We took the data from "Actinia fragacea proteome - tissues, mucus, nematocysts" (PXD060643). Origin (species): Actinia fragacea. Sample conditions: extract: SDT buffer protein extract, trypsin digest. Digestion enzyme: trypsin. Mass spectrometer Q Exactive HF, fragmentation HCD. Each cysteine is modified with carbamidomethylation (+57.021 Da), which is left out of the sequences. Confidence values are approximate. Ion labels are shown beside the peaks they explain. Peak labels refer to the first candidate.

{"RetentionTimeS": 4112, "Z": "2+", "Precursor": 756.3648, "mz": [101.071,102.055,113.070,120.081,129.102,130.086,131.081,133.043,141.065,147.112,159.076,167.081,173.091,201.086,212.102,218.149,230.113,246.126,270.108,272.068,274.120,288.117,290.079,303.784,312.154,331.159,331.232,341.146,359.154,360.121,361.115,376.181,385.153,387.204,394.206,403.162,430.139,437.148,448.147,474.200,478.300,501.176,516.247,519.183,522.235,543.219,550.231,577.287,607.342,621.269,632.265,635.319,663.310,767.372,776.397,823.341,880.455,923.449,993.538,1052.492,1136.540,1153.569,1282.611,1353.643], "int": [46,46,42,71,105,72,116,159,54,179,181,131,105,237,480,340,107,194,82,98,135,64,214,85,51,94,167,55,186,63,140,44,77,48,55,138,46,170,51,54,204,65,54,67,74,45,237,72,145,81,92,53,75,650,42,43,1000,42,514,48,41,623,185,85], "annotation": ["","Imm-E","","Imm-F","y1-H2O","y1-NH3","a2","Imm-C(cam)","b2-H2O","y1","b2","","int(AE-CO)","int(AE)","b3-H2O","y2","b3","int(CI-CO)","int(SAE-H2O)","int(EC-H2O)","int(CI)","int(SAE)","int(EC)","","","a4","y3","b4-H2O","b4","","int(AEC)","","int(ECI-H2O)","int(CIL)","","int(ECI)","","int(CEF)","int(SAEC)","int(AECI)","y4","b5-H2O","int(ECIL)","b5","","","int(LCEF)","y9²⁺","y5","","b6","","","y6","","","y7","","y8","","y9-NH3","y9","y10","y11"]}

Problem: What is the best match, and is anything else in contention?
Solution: ASAECILCEFIAK
How sure: 99%

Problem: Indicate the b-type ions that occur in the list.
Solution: b2, b3, b4, b5 and b6.